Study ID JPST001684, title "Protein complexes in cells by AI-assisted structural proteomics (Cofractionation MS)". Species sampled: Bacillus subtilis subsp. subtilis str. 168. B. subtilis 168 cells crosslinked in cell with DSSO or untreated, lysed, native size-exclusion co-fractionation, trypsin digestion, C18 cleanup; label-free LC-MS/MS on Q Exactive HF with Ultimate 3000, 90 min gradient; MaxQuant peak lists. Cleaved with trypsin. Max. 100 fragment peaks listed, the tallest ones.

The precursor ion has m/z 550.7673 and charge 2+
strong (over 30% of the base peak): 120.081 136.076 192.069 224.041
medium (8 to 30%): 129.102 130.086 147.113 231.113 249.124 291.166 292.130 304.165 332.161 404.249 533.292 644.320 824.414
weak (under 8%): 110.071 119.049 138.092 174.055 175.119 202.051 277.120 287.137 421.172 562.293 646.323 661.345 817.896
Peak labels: {"147.113": "y1 +K", "291.166": "y3 +GS", "404.249": "y4 +I", "533.292": "y5 +E", "661.345": "y6 +Q", "824.414": "y7 +Y", "277.120": "b2 +EF", "129.102": "y1-H2O", "130.086": "y1-NH3", "644.320": "y6-NH3", "249.124": "a2", "292.130": "internal YQ", "421.172": "internal YQE", "120.081": "immonium F", "136.076": "immonium Y"}
Potential peptides:
* EFYQEIGSK, probability 0.99
Mods: none
Theoretical neutral mass: 1099.5186 Da
Bonds covered: 6 of 8
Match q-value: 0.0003
Observed mass: 1099.520 Da